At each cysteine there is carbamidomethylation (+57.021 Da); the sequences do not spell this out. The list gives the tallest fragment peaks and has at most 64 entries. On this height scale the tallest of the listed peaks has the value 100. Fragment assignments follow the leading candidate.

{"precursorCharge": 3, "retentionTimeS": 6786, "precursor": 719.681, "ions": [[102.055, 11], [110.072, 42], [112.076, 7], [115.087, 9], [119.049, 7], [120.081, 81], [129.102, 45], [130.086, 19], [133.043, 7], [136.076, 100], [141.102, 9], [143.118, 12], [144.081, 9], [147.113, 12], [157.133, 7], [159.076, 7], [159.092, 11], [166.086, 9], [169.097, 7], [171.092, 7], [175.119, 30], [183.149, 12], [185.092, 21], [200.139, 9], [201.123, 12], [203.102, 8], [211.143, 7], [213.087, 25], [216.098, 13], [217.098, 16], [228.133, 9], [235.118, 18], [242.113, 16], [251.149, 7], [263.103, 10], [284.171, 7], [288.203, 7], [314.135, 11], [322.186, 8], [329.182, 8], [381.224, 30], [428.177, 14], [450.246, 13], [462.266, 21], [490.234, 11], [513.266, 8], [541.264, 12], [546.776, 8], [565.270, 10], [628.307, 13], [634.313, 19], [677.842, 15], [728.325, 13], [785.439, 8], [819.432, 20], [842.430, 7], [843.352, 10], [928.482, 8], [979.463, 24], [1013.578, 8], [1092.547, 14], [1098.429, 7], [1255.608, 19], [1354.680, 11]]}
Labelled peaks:
y1 +R 175.119
y2 +I 288.203
y4 +SS 462.266
y6 +GD 634.313
y8 +GK 819.432
y9 +C 979.463
y9^2 490.234
y10 +L 1092.547
y10^2 546.776
y11 +Y 1255.608
y11^2 628.307
y12 +V 1354.680
y12^2 677.842
b2 +FD 263.103
int(DP-CO) 185.092
int(NI-CO) 200.139
int(SI) 201.123
int(DP) 213.087
int(TN) 216.098
int(NI) 228.133
int(PDT) 314.135
int(TNI) 329.182
int(PDTN) 428.177
int(PDTNI) 541.264
imm(F) 120.081
imm(C(cam)) 133.043
imm(Y) 136.076
Suggested sequence: FDPDTNIVYLCGKGDSSIR
Probability: 99%
Modified residues: only the fixed ones | Elemental formula: C93H145N25O32S | Calculated mass: 2156.0208 Da | Explained intensity: 55% | Bond coverage: 10 of 18 | Precursor neutral mass: 2156.021 Da | Stretches of unproven order: F1-D2, P3-I7, G12-K13, G14-D15

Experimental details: The sample was sourced from Homo sapiens. Experimental condition: material: peripheral blood mononuclear cells; treatment: inflammatory stimulation plus dexamethasone; extract: nuclear proteins; method: Q Exactive LC-MS/MS. Fragmented using HCD.